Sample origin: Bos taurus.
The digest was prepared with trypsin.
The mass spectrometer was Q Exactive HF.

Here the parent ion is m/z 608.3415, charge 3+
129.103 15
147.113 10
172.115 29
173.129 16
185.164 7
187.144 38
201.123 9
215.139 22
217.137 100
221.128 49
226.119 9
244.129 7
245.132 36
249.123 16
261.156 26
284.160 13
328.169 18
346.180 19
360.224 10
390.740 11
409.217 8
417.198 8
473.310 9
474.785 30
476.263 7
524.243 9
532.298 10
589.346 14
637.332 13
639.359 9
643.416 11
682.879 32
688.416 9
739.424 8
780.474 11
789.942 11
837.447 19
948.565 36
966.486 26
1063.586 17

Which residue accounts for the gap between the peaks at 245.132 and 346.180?
The gap amounts to 101.048; the matching residue is threonine (T) at residue mass 101.048.

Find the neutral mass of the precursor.
1822.003 Da, which is the difference m/z − 1.00728 multiplied by 3.

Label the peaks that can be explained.
y1 147.113 | y2 261.156 | y3 360.224 | y4 473.310 | y6 643.416 | y7 780.474 | y7^2 390.740 | y9 948.565 | y9^2 474.785 | y10 1063.586 | y10^2 532.298 | y12^2 639.359 | y13^2 682.879 | y14^2 739.424 | y15^2 789.942 | b2 245.132 | b3 346.180 | y1-H2O 129.103 | y2-NH3 244.129 | b3-H2O 328.169 | a2 217.137 | int. LS-CO 173.129 | int. LT-CO 187.144 | int. LS 201.123 | int. LT 215.139 | int. STLD 417.198 | int. PAHAV 476.263 | int. PAHAVL 589.346

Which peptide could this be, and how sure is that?
MLTLSTLDPAHAVLVNK 99%
Probable co-eluting peptide: TFESLLDFSR (2+, m/z 607.80): b2 249.123 | y3 409.217 | y4 524.243 | y5 637.332 | y7 837.447 | y8 966.486